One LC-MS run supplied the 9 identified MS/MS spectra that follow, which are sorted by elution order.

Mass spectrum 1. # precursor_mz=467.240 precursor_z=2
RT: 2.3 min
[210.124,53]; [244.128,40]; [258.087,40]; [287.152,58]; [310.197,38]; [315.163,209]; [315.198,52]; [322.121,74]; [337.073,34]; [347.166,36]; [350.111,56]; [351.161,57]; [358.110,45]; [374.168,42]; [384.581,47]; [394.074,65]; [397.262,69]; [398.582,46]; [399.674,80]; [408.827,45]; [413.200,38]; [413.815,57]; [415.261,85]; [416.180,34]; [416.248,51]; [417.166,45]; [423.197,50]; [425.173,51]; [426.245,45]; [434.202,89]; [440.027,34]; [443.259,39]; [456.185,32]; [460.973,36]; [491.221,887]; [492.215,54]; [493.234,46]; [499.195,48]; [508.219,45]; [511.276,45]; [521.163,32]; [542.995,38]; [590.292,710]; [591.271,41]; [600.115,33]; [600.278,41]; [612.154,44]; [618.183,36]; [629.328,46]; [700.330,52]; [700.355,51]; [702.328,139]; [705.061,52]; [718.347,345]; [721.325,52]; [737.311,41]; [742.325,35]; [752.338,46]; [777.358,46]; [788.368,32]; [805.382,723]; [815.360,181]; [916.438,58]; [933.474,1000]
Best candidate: KSQVGSGDR [0.99]
Peak identities:
ion	m/z
int. VGS	244.128
y3	347.166
y7-NH3++	351.161
y4-NH3	417.166
y4	434.202
b4	443.259
y5	491.221
y6	590.292
y7-H2O	700.330
y7	718.347
b8-NH3	742.325
y8	805.382
parent	933.474

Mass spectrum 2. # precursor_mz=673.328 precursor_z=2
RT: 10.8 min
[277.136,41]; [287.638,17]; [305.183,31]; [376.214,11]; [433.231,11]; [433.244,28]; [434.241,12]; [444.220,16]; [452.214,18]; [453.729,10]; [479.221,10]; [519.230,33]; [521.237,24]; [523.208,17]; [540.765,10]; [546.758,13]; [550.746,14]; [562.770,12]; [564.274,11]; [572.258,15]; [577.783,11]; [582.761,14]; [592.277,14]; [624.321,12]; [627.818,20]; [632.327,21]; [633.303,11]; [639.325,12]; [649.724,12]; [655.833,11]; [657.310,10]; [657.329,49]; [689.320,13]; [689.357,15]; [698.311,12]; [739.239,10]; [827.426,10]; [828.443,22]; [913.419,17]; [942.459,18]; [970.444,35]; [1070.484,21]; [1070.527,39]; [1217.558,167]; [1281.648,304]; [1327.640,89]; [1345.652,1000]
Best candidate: KM[Oxidation]GADAVSHGATGK [0.99]
Peak identities:
ion	m/z
y3	305.183
y4	376.214
y5	433.244
b5	519.230
b11++	521.237
b12-H2O++	562.770
b6-H2O	572.258
y7-H2O	639.325
y7	657.329
b7	689.320
y9	827.426
b9	913.419
y10	942.459
b10	970.444
y12	1070.527
y13	1217.558
parent	1345.652

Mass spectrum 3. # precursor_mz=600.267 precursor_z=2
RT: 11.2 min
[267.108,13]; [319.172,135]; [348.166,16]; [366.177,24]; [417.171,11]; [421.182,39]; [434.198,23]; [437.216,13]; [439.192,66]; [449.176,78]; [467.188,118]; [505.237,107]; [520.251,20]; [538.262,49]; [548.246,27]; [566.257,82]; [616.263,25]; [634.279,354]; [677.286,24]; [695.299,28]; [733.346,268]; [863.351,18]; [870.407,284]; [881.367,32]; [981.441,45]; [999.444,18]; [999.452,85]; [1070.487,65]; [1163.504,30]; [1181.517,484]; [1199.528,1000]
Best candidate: EAEHVEADSGR [0.99]
Peak identities:
ion	m/z
int. EH	267.108
y3	319.172
int. EHV-H2O	348.166
int. EHV	366.177
y4-NH3	417.171
y4	434.198
int. AEHV	437.216
a4	439.192
b4-H2O	449.176
b4	467.188
y5	505.237
a5	538.262
b5-H2O	548.246
b5	566.257
y6-H2O	616.263
y6	634.279
b6-H2O	677.286
b6	695.299
y7	733.346
b8-H2O	863.351
y8	870.407
b8	881.367
y9-H2O	981.441
y9	999.452
y10	1070.487
parent	1199.528

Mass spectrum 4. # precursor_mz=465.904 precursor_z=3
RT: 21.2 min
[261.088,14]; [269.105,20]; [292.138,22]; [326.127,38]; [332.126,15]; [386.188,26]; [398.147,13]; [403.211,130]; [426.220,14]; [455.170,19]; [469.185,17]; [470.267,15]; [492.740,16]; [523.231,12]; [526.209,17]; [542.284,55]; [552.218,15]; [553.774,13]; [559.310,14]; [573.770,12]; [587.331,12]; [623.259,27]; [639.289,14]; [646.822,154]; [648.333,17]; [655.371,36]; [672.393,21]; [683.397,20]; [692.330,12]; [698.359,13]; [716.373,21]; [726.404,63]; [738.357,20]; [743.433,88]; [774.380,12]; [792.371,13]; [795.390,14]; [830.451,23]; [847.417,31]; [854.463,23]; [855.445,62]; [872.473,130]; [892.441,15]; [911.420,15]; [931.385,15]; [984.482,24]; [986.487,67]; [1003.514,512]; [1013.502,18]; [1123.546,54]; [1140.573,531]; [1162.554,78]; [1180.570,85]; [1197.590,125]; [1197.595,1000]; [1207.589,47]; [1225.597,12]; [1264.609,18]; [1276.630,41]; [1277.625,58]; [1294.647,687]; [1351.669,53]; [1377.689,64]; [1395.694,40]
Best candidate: TPGHMEAIRPMR [0.99]
Peak identities:
ion	m/z
int. ME	261.088
int. HM	269.105
int. PGH	292.138
int. GHM	326.127
int. MEA	332.126
y3-NH3	386.188
int. HME	398.147
y3	403.211
int. GHME	455.170
int. HMEA	469.185
y4-NH3	542.284
int. PGHME	552.218
y4	559.310
int. PGHMEA	623.259
y5-NH3	655.371
y5	672.393
y6-NH3	726.404
y6	743.433
y7-H2O	854.463
y7-NH3	855.445
y7	872.473
y8-NH3	986.487
y8	1003.514
y9-NH3	1123.546
y9	1140.573
y10-NH3	1180.570
y10	1197.595
y11-H2O	1276.630
y11-NH3	1277.625
y11	1294.647
parent	1395.694

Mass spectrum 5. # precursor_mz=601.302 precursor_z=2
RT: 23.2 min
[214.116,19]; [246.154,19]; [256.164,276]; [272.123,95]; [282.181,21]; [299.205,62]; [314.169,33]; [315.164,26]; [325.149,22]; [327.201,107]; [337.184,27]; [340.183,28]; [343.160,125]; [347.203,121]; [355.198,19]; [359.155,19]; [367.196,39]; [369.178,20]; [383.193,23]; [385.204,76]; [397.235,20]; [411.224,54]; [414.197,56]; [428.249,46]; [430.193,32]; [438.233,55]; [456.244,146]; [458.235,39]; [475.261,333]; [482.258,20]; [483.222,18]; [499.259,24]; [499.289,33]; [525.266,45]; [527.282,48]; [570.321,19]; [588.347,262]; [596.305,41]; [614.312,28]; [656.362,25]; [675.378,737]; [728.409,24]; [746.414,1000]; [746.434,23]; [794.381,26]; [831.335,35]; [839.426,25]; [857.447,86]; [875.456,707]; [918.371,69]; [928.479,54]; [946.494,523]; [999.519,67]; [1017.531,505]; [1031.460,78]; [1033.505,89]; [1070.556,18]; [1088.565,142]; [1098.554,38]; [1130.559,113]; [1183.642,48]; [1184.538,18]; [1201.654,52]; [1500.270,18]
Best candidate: APPAANVGDYAR [0.90]
Peak identities:
ion	m/z
y2	246.154
b4	337.184
y7	794.381
y10	1033.505
y11	1130.559
Further peaks fit a co-eluting peptide: LAAAEASIQTAR/2 at m/z 601.33, with b3 256.164, b4 327.201, y3 347.203, b5 456.244, y4 475.261, b6 527.282, y5 588.347, b7 614.312, y6 675.378, y7 746.414, y8 875.456, y9 946.494, y10 1017.531, y11 1088.565

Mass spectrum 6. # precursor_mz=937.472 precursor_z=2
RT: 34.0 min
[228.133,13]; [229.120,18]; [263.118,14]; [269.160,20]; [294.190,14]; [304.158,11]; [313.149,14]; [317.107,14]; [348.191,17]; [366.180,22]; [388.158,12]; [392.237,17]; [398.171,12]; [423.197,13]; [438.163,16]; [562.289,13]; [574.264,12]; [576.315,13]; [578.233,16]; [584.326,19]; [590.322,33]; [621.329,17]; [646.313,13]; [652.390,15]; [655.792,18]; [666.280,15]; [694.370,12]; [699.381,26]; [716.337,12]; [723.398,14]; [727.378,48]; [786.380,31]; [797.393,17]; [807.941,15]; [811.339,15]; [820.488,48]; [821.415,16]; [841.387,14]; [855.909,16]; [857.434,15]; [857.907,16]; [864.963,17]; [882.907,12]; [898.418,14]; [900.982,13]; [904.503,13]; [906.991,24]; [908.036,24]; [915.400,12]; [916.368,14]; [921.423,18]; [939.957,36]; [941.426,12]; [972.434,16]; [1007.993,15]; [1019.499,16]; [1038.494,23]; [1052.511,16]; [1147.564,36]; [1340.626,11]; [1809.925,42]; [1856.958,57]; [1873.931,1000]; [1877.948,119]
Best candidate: AYLLEHPEVLM[Oxidation]EASQK [0.90]
Peak identities:
ion	m/z
b3	348.191
y5	562.289
b5	590.322
a6	699.381
b6	727.378
b15-NH3++	855.909
y10	1147.564
parent	1873.931
Further peaks fit a co-eluting peptide: LHDGLSYADTGAVNAFPK/2 at m/z 938.46, with b3 366.180, b4 423.197, y5 576.315, b7 786.380

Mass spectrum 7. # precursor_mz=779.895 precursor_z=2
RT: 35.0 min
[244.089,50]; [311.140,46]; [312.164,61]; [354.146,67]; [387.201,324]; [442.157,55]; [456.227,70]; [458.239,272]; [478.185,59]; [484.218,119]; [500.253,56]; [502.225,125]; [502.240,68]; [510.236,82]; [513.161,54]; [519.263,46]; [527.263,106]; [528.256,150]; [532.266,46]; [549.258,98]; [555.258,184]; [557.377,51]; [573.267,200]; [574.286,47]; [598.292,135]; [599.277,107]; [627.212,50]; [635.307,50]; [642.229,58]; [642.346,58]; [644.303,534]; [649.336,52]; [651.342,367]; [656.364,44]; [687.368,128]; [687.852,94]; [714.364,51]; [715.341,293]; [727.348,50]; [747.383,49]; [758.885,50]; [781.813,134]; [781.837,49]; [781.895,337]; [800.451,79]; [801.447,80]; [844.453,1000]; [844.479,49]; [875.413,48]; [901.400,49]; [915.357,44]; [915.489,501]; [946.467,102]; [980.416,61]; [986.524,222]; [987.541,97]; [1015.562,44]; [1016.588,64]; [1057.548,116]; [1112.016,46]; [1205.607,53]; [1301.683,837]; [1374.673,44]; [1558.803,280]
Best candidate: ADAPFAAAPISGDTVR [0.90]
Peak identities:
ion	m/z
int. APFA	387.201
int. PFAAA	458.239
b5-H2O	484.218
b5	502.225
b6-H2O	555.258
b6	573.267
y13-H2O++	642.346
b7	644.303
y13++	651.342
b8	715.341
y8	844.453
y9	915.489
y10	986.524
y11	1057.548
y13	1301.683

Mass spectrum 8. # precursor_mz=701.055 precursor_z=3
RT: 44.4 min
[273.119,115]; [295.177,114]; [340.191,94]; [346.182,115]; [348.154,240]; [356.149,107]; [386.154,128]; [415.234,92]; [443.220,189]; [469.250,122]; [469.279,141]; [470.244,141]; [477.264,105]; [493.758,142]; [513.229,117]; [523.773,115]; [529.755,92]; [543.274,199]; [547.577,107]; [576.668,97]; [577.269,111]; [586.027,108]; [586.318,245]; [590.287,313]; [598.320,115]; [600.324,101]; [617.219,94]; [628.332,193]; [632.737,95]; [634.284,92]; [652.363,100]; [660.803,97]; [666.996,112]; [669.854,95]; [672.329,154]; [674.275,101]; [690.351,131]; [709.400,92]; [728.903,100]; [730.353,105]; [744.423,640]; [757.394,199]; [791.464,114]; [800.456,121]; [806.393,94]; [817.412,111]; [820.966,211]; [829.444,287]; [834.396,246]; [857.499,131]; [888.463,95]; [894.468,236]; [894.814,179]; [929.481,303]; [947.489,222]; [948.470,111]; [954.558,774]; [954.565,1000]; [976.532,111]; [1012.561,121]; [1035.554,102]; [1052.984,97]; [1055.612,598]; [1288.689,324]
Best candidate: EAFITGAGSLVTPIVQVDGVK [0.90]
Peak identities:
ion	m/z
int. GAGS	273.119
b3	348.154
b4-H2O	443.220
y9-NH3++	469.279
y6-NH3	628.332
int. PIVQVD	652.363
b7-H2O	672.329
b7	690.351
y7	744.423
y17++	820.966
b9	834.396
y8	857.499
b10-H2O	929.481
b10	947.489
y9	954.565
y10	1055.612

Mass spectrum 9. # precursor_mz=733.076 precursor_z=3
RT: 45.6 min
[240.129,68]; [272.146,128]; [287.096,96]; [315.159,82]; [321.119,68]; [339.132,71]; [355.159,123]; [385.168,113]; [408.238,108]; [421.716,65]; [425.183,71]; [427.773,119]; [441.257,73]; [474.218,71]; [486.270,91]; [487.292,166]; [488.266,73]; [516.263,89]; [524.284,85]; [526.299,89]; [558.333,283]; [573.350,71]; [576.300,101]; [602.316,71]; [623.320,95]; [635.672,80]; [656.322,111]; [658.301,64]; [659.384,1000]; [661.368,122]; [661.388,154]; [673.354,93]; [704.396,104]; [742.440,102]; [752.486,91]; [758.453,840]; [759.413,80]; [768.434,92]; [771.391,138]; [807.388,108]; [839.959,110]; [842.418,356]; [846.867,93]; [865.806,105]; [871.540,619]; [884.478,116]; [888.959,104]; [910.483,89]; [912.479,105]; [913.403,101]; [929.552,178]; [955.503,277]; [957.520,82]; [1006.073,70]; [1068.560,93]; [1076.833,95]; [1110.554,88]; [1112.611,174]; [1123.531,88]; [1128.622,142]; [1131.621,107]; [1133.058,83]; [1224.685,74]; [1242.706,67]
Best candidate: APSALTTEAIINSGLVTAQALR [0.90]
Peak identities:
ion	m/z
y4	487.292
y5	558.333
y6	659.384
y7	758.453
b8	771.391
b9	842.418
y8	871.540
b10	955.503
y20-H2O++	1006.073
y11-NH3	1112.611
y12-H2O	1224.685
y12	1242.706

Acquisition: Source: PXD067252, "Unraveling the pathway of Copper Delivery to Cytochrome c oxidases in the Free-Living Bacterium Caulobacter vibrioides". The biological material was derived from Caulobacter vibrioides NA1000. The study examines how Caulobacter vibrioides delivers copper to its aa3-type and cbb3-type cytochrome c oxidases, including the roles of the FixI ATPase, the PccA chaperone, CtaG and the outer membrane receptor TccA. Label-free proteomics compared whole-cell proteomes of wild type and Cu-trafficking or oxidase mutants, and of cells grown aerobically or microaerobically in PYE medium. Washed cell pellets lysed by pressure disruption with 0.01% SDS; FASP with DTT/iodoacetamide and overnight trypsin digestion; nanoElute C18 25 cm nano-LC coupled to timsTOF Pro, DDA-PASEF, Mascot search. Recorded for this sample: strain: NA1000; material: whole cells. Digestion enzyme: trypsin. Acquisition instrument: timsTOF Pro.